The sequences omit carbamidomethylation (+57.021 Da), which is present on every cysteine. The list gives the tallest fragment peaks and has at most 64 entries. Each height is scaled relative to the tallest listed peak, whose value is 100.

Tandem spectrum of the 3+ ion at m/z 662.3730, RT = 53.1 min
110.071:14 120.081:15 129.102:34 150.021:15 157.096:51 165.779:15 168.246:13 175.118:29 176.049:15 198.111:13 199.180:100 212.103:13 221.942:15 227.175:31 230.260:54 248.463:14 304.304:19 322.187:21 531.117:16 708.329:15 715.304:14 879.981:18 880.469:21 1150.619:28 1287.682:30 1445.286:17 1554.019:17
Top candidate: LLASTLVHSVKKEQEFR, probability 90%
Modifications: none | Formula: C89H149N25O26 | Theoretical neutral mass: 1984.1106 Da | Backbone bonds with an ion: 6 of 16 | Protein: Bcl-2-associated transcription factor 1 (BCLAF1, Q9NYF8) | Residues: 570-586 | Protein's organism: Homo sapiens | Neutral mass: 1984.097 Da | Residues the ladder does not order: A3-V7, S9-K12, E13-E15
Assigned peaks:
110.071 14 immonium H
120.081 15 immonium F
129.102 34 unassigned
150.021 15 unassigned
157.096 51 unassigned
165.779 15 unassigned
168.246 13 unassigned
175.118 29 y1
176.049 15 unassigned
198.111 13 unassigned
199.180 100 a2
212.103 13 unassigned
221.942 15 unassigned
227.175 31 b2
230.260 54 unassigned
248.463 14 unassigned
304.304 19 unassigned
322.187 21 y2
531.117 16 unassigned
708.329 15 y5
715.304 14 unassigned
879.981 18 y15++
880.469 21 unassigned
1150.619 28 y9
1287.682 30 y10
1445.286 17 unassigned
1554.019 17 unassigned

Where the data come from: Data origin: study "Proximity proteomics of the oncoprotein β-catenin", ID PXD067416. Biological source: Homo sapiens. Conditions of this sample: strain: HEK293T; material: cells, streptavidin pull-down of biotinylated proteins; treatment: biotin; dose: 500 µM biotin; time: 3 h biotin labelling; medium: DMEM with 10% fetal bovine serum. Proteins were proteolysed with trypsin. Setup: LTQ Orbitrap Velos, HCD.